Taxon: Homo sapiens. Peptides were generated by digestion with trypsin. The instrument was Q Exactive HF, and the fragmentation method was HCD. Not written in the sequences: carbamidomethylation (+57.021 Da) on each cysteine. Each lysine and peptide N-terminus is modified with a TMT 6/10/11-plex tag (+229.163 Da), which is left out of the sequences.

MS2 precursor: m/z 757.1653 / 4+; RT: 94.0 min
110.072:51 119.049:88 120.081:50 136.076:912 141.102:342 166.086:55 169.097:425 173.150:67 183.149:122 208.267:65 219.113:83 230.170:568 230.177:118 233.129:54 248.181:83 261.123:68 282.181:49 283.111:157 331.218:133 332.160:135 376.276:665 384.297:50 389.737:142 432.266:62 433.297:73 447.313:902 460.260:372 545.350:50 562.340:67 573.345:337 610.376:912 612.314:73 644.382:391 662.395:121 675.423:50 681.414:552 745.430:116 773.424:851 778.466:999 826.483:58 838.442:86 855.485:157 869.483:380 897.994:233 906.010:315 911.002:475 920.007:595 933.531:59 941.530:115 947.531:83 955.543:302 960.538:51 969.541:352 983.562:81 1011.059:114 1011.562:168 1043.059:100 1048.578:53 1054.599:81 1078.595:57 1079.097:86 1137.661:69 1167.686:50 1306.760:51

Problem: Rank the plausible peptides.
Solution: TELAEPIAIRPTSETVM[Oxidation]YPAYAK, probability 0.99

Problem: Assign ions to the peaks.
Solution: 778.47 y(5), 136.08 immonium Y, 610.38 y(3), 447.31 y(2), 773.42 b(5), 376.28 y(1), 920.01 b(15)²⁺, 230.17 tag ion, 681.41 y(4), 911.00 b(15)-H2O²⁺, 169.10 int PA, 644.38 b(4), 869.48 b(14)²⁺, 460.26 b(2), 969.54 b(16)²⁺, 141.10 int PA-CO, 573.35 b(3), 389.74 y(5)²⁺, 332.16 int YPA, 331.22 b(1), 662.40 b(10)²⁺, 745.43 a(5), 941.53 y(6), 1043.06 b(17)²⁺, 1079.10 y(17)²⁺ isotope, 1054.60 b(8), 983.56 b(7), 261.12 int YP, 432.27 a(2), 1078.60 y(17)²⁺, 233.13 int YP-CO, 960.54 b(16)-H2O²⁺, 1306.76 b(10)-NH3, 1167.69 b(9), 545.35 a(3), 282.18 int PIA

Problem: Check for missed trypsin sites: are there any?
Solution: No site was missed.